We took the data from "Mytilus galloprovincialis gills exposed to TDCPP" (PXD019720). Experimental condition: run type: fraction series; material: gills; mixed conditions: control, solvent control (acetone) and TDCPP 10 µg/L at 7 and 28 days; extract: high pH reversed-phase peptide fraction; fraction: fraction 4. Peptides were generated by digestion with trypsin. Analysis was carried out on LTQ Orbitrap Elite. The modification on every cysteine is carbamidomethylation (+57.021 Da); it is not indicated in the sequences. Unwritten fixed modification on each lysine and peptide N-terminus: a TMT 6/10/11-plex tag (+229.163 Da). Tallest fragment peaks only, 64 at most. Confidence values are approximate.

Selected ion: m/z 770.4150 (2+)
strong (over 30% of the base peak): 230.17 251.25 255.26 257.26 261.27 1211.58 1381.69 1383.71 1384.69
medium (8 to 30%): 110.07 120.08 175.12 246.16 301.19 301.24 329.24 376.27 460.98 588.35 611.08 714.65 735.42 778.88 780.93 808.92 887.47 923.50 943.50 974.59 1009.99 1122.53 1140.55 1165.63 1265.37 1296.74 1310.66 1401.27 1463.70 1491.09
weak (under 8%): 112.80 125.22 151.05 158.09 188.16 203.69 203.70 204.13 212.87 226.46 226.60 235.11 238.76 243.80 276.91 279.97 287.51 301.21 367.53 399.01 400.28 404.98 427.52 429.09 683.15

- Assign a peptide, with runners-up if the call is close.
  VATSFTSLEEAR
How sure: confident
Also possible: none

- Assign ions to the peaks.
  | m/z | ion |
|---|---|
| 175.12 | y1 +R |
| 246.16 | y2 +A |
| 1140.55 | y10 |
| 1211.58 | y11 +A |
| 329.24 | b1 +V |
| 400.28 | b2 +A |
| 588.35 | b4 +TS |
| 735.42 | b5 +F |
| 923.50 | b7 +TS |
| 1165.63 | b9 +LE |
| 158.09 | y1-NH3 |
| 1122.53 | y10-H2O |
| 301.24 | a1 |
| 120.08 | imm. F |
| 230.17 | cleaved tag |

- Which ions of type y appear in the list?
  y1, y2, y10 and y11.